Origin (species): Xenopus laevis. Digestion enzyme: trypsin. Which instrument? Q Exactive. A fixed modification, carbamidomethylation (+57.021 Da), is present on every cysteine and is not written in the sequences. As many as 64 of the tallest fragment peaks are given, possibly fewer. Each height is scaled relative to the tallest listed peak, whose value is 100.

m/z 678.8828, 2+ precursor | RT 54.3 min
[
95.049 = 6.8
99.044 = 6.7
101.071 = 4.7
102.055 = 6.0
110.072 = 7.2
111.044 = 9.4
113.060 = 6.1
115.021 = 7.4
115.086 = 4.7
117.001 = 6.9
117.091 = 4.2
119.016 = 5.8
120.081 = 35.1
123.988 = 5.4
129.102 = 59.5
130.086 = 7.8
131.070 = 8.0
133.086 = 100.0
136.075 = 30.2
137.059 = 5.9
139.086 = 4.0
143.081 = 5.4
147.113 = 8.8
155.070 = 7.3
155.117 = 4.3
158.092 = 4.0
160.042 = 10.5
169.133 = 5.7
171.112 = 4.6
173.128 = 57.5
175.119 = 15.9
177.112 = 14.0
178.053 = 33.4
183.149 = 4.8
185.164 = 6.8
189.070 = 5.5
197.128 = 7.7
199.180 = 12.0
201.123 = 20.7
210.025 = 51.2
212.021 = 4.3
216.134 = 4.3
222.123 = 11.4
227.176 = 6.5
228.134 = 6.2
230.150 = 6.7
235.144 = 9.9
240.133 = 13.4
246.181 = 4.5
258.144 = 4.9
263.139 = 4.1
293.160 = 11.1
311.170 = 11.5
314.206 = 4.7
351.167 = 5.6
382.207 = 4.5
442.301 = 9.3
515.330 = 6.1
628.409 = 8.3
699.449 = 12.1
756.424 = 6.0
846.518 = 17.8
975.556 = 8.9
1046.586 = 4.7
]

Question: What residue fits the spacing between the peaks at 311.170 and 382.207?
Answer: The separation is 71.037, consistent with alanine (A) at residue mass 71.037.

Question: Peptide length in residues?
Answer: 12 residues in total.

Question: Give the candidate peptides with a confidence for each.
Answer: (pyro)-QKAAEFALNILR
Confidence: very high, 99%

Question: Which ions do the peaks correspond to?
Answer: [(120.08, "imm. F"), (846.52, "y7"), (175.12, "y1"), (240.13, "b2"), (699.45, "y6"), (311.17, "b3"), (222.12, "b2-H2O"), (293.16, "b3-H2O"), (975.56, "y8"), (628.41, "y5"), (515.33, "y4"), (102.06, "imm. E"), (1046.59, "y9"), (101.07, "imm. Q"), (382.21, "b4"), (158.09, "y1-NH3")]

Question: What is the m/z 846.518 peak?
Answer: m/z 846.518 is identified as y7, representing the last 7 residues (FALNILR), charge 1+.

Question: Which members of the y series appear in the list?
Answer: y1, y4, y5, y6, y7, y8 and y9.

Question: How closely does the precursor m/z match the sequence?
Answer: Theory gives m/z 678.8853; the error is then -3.7 ppm.

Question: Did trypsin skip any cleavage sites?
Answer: The missed-cleavage count is 1, with no cut after K2.